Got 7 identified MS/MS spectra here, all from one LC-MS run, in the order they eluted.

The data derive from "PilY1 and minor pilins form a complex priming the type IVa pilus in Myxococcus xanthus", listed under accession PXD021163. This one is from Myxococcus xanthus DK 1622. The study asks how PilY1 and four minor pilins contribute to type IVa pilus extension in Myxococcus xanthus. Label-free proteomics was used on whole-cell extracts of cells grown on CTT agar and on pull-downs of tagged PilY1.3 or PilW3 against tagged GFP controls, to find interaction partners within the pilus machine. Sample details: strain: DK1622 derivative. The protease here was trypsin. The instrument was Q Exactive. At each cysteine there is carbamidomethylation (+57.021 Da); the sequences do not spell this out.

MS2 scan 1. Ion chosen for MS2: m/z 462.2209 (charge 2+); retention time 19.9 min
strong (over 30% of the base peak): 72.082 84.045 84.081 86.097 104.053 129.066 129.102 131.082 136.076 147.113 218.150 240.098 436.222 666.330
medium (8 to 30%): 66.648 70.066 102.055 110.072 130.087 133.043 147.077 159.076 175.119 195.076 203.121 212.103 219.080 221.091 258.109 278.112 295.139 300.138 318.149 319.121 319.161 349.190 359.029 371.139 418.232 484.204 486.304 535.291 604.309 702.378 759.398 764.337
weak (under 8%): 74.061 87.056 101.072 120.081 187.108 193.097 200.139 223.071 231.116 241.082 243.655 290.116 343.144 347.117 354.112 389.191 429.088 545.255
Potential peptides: {"EQMVSMAK": "secure, 99%"}
Molecular formula: C37H66N10O13S2
Calculated mass: 922.4252 Da
Precursor error: +2.2 ppm
Matched intensity: 48%
Protein: Uncharacterized protein (MXAN_1120, Q1DD93)
Observed mass: 922.427 Da
Fragment annotation:
y1 +K: 147.113
y2 +A: 218.150
y3 +M: 349.190
y4 +S: 436.222
y5 +V: 535.291
y6 +M: 666.330
b2 +EQ: 258.109
y1-18: 129.102
y1-17: 130.087
y2-18: 200.139
b2-18: 240.098
b2-17: 241.082
b3-18: 371.139
a1: 102.055
int SMA: 290.116
int MVS-18: 300.138
int MVS: 318.149
imm. V: 72.082
imm. E-18: 84.045
imm. K-17: 84.081
imm. Q: 101.072
imm. M: 104.053

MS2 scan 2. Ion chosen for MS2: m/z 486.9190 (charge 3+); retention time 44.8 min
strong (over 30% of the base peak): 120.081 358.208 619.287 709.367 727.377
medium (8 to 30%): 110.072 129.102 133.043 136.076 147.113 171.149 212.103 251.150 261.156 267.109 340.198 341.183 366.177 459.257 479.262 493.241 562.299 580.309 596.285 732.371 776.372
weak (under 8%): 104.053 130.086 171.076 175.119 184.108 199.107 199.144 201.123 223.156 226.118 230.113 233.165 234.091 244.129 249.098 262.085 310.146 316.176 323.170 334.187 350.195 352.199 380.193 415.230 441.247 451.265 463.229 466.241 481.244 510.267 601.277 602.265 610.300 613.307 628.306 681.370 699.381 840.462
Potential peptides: {"VEHLTFICTPNK": "secure, 99%"}
Molecular formula: C65H103N17O19S
Calculated mass: 1457.7337 Da
Precursor error: +1.0 ppm
Matched intensity: 78%
Protein: Phosphoenolpyruvate carboxykinase [GTP] (pckG, Q1DCV2)
Observed mass: 1457.735 Da
Fragment annotation:
y1 +K: 147.113
y2 +N: 261.156
y3 +P: 358.208
y4 +T: 459.257
y5 +C: 619.287
y5^2: 310.146
y6 +I: 732.371
b3 +VEH: 366.177
b4 +L: 479.262
b5 +T: 580.309
b6 +F: 727.377
b7 +I: 840.462
y1-18: 129.102
y1-17: 130.086
y2-17: 244.129
y3-18: 340.198
y3-17: 341.183
y4-18: 441.247
y5-18: 601.277
y5-17: 602.265
b5-18: 562.299
b6-18: 709.367
a2: 201.123
a4: 451.265
a6: 699.381
precursor-17^3: 481.244
int PN-28: 184.108
int TP: 199.107
int PN: 212.103
int HL-28: 223.156
int CT-28: 234.091
int EH-18: 249.098
int HL: 251.150
int CT: 262.085
int EH: 267.109
int HLT-18: 334.187
int HLT: 352.199
int EHL: 380.193
imm. H: 110.072
imm. F: 120.081
imm. C(cam): 133.043

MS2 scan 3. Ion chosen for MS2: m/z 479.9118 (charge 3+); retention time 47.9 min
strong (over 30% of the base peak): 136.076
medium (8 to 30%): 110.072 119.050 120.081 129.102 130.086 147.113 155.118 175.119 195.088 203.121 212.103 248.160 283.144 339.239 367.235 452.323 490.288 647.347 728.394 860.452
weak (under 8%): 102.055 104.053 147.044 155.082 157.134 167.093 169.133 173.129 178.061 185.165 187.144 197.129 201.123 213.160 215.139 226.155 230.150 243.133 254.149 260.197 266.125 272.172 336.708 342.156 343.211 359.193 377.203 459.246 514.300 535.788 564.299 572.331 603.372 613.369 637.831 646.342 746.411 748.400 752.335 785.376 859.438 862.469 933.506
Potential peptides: {"YFGHACVLLETK": "secure, 99%"}
Molecular formula: C66H100N16O18S
Calculated mass: 1436.7122 Da
Precursor error: +0.9 ppm
Matched intensity: 60%
Protein: Antibiotic biosynthesis protein (MXAN_3488, Q1D6P0)
Observed mass: 1436.714 Da
Fragment annotation:
y1 +K: 147.113
y2 +T: 248.160
y3 +E: 377.203
y4 +L: 490.288
y5 +L: 603.372
y7 +CV: 862.469
y8 +A: 933.506
y9^2 +H: 535.788
y10^2 +G: 564.299
y11^2 +F: 637.831
y1-18: 129.102
y1-17: 130.086
y2-18: 230.150
y3-18: 359.193
y6-17^2: 343.211
a2: 283.144
int GH-28: 167.093
int VL-28: 185.165
int GH: 195.088
int VL: 213.160
int LE-28: 215.139
int LE: 243.133
int GHA: 266.125
int FGH: 342.156
imm. E: 102.055
imm. H: 110.072
imm. F: 120.081
imm. Y: 136.076

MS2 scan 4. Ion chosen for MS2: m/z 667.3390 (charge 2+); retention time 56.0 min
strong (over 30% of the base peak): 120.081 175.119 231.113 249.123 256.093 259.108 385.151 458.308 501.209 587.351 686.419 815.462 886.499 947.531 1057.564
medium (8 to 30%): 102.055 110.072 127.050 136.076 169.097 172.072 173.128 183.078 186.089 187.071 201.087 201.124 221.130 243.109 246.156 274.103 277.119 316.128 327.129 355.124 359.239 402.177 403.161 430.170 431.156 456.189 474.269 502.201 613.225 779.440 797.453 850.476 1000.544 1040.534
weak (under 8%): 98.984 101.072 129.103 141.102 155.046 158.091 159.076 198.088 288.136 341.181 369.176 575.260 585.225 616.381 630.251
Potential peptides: {"EFGNAEVEVLAR": "secure, 99%"}
Molecular formula: C58H92N16O20
Calculated mass: 1332.6674 Da
Precursor error: -2.9 ppm
Matched intensity: 63%
Protein: GMP synthase [glutamine-hydrolyzing] (guaA, Q1D5W6)
Observed mass: 1332.663 Da
Fragment annotation:
y1 +R: 175.119
y2 +A: 246.156
y3 +L: 359.239
y4 +V: 458.308
y5 +E: 587.351
y6 +V: 686.419
y7 +E: 815.462
y8 +A: 886.499
y9 +N: 1000.544
y10 +G: 1057.564
b2 +EF: 277.119
y1-17: 158.091
y7-18: 797.453
y10-17: 1040.534
b2-18: 259.108
b3-18: 316.128
b4-18: 430.170
b4-17: 431.156
b5-18: 501.209
b6-18: 630.251
a1: 102.055
a2: 249.123
int GN: 172.072
int AE-18: 183.078
int NA: 186.089
int AE: 201.087
int GNA: 243.109
imm. F: 120.081
Likely also present: GESLPAYTLQVR [z=2] - b2 187.071, b3 274.103, y5 616.381, y6 779.440, y7 850.476, y8 947.531

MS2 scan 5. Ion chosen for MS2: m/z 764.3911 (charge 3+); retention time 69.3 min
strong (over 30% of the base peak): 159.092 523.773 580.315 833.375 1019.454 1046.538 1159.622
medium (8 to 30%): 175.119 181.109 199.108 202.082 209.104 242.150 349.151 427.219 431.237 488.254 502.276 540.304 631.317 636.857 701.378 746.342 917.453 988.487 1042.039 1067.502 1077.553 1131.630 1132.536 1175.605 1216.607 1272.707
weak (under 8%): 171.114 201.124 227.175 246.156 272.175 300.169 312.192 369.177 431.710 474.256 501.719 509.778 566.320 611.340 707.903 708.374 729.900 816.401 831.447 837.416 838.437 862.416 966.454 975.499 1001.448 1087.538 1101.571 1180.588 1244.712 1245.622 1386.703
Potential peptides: {"HAAERPEALALLWSDEAGQAR": "secure, 99%"}
Molecular formula: C99H155N31O32
Calculated mass: 2290.1454 Da
Precursor error: +2.6 ppm
Matched intensity: 72%
Protein: AMP-binding protein (MXAN_0949, Q1DDR3)
Observed mass: 2290.151 Da
Fragment annotation:
y1 +R: 175.119
y2 +A: 246.156
y4 +GQ: 431.237
y5 +A: 502.276
y6 +E: 631.317
y7 +D: 746.342
y8 +S: 833.375
y9 +W: 1019.454
y10 +L: 1132.536
y11 +L: 1245.622
y19^2: 1042.039
y20^2 +A: 1077.553
b2 +HA: 209.104
b8: 862.416
b8^2: 431.710
b9 +L: 975.499
b9^2: 488.254
b10 +A: 1046.538
b10^2: 523.773
b11 +L: 1159.622
b11^2: 580.315
b12 +L: 1272.707
b12^2: 636.857
b13^2 +W: 729.900
y9-18: 1001.448
y9-17^2: 501.719
a2: 181.109
a11: 1131.630
a12: 1244.712
int LL: 227.175
int LW-28: 272.175
int LW: 300.169
imm. W: 159.092

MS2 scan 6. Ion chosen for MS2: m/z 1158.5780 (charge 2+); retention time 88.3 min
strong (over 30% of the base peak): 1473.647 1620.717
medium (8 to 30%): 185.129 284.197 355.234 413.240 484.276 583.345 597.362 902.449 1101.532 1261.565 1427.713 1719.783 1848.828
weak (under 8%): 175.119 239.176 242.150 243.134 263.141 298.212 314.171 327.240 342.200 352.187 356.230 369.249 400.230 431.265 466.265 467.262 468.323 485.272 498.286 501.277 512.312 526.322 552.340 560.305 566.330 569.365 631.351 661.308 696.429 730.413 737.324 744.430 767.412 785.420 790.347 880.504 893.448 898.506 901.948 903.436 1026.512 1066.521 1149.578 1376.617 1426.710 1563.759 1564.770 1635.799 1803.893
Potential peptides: {"LAVALEVFPDCPTLECTPQR": "secure, 99%"}
Molecular formula: C101H162N26O32S2
Calculated mass: 2315.1290 Da
Precursor error: +5.4 ppm
Matched intensity: 66%
Protein: Peptidase, S9C (Acylaminoacyl-peptidase) subfamily (MXAN_6601, Q1CY03)
Observed mass: 2315.141 Da
Fragment annotation:
y1 +R: 175.119
y3 +PQ: 400.230
y4 +T: 501.277
y5 +C: 661.308
y6 +E: 790.347
y7 +L: 903.436
y9 +PT: 1101.532
y10 +C: 1261.565
y12 +PD: 1473.647
y12^2: 737.324
y13 +F: 1620.717
y14 +V: 1719.783
y15 +E: 1848.828
y18^2 +VAL: 1066.521
b2 +LA: 185.129
b3 +V: 284.197
b4 +A: 355.234
b5 +L: 468.323
b6 +E: 597.362
b7 +V: 696.429
a4: 327.240
a6: 569.365
precursor-18^2: 1149.578
int AVA: 242.150
int LE: 243.134
int ALE: 314.171
int LEV: 342.200
int VALE: 413.240

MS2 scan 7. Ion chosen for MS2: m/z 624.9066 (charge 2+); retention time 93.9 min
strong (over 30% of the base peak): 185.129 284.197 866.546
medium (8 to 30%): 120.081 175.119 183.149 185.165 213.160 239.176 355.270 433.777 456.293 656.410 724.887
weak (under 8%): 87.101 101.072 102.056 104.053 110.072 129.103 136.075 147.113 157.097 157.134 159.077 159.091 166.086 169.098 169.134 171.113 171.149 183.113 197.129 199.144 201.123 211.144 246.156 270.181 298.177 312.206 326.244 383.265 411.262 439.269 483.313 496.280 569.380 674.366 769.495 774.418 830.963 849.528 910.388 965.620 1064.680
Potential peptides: {"LAVVPISLPALR": "secure, 99%"}
Molecular formula: C59H105N15O14
Calculated mass: 1247.7965 Da
Precursor error: +1.7 ppm
Matched intensity: 73%
Protein: Sigma-54 dependent DNA-binding response regulator (MXAN_3555, Q1D6H5)
Observed mass: 1247.799 Da
Fragment annotation:
y1 +R: 175.119
y4 +PAL: 456.293
y5 +L: 569.380
y6 +S: 656.410
y7 +I: 769.495
y8 +P: 866.546
y8^2: 433.777
y9 +V: 965.620
y9^2: 483.313
y10 +V: 1064.680
b2 +LA: 185.129
b3 +V: 284.197
b4 +V: 383.265
y4-17: 439.269
y8-17: 849.528
a2: 157.134
a4: 355.270
int PA: 169.098
int VP-28: 169.134
int AV: 171.113
int VV-28: 171.149
int IS-18: 183.113
int PI-28: 183.149
int VP: 197.129
int VV: 199.144
int IS: 201.123
int PI: 211.144
int AVV: 270.181
int PIS: 298.177
int PISL: 411.262